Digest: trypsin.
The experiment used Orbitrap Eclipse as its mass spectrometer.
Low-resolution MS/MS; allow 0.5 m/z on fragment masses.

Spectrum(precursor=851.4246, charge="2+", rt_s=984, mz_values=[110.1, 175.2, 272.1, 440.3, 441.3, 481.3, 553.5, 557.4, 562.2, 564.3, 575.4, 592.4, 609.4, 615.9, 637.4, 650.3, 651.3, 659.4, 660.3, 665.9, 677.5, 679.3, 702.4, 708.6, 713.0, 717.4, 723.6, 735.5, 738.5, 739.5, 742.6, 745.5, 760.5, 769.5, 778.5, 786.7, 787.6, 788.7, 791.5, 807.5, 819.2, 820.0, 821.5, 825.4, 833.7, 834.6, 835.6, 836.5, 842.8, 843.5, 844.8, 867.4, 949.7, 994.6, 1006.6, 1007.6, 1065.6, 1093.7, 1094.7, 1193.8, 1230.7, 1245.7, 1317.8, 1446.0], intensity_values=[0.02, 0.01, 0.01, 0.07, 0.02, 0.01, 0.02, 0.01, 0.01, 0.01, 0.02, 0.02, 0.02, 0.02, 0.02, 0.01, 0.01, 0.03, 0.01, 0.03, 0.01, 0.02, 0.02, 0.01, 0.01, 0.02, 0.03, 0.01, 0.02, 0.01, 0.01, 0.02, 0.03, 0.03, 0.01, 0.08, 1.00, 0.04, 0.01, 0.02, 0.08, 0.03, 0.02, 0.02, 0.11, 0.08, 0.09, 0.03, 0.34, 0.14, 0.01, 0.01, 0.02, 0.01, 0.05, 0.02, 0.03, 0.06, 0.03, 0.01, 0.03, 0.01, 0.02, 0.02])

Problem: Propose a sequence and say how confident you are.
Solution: QQGASHSGNPGQLPAPR
Match confidence: 0.99
Alternative assignments: none found

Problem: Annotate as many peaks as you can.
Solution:
m/z 175.2: y1 +R
m/z 440.3: y4 +PAP
m/z 553.5: y5 +L
m/z 738.5: y7 +GQ
m/z 835.6: y8 +P
m/z 1006.6: y10 +GN
m/z 1093.7: y11 +S
m/z 1230.7: y12 +H
m/z 615.9: y12^2+
m/z 659.4: y13^2+ +S
m/z 723.6: y15^2+ +GA
m/z 787.6: y16^2+ +Q
m/z 867.4: b9
m/z 592.4: b6-NH3
m/z 842.8: precursor-H2O^2+
m/z 110.1: immonium H
m/z 441.3: y4 13C
m/z 836.5: y8 13C
m/z 1007.6: y10 13C
m/z 1094.7: y11 13C

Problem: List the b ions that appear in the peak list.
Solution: b9.

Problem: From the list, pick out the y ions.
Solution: y1, y4, y5, y7, y8, y10, y11, y12, y13, y15 and y16.